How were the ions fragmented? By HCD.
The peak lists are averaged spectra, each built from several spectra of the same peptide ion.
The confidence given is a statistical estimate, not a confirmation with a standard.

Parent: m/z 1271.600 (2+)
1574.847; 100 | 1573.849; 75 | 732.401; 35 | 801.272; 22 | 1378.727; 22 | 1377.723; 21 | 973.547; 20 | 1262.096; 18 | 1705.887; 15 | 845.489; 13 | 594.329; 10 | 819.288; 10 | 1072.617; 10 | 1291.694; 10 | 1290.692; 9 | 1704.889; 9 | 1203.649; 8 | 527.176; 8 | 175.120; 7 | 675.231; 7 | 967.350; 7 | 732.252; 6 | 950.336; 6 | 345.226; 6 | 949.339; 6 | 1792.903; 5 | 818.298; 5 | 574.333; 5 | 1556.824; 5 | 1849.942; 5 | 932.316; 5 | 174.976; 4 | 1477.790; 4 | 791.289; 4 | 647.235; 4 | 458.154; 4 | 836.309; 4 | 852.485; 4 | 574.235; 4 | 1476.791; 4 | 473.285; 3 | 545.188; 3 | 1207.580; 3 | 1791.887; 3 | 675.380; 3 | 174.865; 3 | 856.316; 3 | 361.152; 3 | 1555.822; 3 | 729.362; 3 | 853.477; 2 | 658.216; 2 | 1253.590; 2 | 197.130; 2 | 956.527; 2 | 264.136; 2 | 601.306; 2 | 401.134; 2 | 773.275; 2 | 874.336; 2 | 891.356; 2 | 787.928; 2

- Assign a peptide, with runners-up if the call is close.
  - QYCPVCGSMPVSSMVQIGTTQGLR (0.99)

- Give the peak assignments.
  y15 13C (1574.847); y15 (1573.849); y7 (732.401); y13 13C (1378.727); y13 (1377.723); y9 (973.547); y16 13C (1705.887); y8 (845.489); y10 (1072.617); y12 13C (1291.694); y12 (1290.692); y16 (1704.889); y11 (1203.649); y1 (175.120); y3 (345.226); y5 (574.333); y15-NH3 (1556.824); y14 13C (1477.790); b5-NH3 (574.235); y14 (1476.791); y4 (473.285); y23 2+ (1207.580); y6 (675.380); y15-H2O (1555.822); int. PV (197.130); y9-NH3 (956.527); a2 (264.136); int. PVSSMV (601.306)

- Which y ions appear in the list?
  y1, y3, y4, y5, y6, y7, y8, y9, y10, y11, y12, y13, y14, y15, y16 and y23.